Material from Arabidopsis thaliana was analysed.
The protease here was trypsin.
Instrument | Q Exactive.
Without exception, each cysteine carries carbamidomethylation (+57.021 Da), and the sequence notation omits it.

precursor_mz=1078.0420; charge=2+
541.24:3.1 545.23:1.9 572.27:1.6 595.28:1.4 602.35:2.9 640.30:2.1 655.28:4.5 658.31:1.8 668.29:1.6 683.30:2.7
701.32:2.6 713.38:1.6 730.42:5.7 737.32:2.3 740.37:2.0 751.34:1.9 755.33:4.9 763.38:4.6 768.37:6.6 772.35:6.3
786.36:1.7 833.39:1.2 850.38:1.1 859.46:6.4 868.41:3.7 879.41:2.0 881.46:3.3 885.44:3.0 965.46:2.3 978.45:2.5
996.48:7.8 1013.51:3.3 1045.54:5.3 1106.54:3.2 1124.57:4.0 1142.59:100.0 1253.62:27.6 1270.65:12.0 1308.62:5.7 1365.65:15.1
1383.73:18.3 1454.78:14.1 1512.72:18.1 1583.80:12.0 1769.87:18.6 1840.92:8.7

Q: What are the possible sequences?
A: NLSAGEEALQPWEQNILDK
Match confidence: secure, 99%

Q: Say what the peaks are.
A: 602.35 -> y5, 730.42 -> y6 +Q, 859.46 -> y7 +E, 1045.54 -> y8 +W, 1142.59 -> y9 +P, 1270.65 -> y10 +Q, 1383.73 -> y11 +L, 1454.78 -> y12 +A, 1583.80 -> y13 +E, 1769.87 -> y15 +GE, 1840.92 -> y16 +A, 572.27 -> b6, 701.32 -> b7 +E, 772.35 -> b8 +A, 885.44 -> b9 +L, 1013.51 -> b10 +Q, 713.38 -> y6-17, 1124.57 -> y9-18, 1253.62 -> y10-17, 683.30 -> b7-18, 755.33 -> b8-17, 868.41 -> b9-17, 996.48 -> b10-17, 655.28 -> internal PWEQN, 768.37 -> internal PWEQNI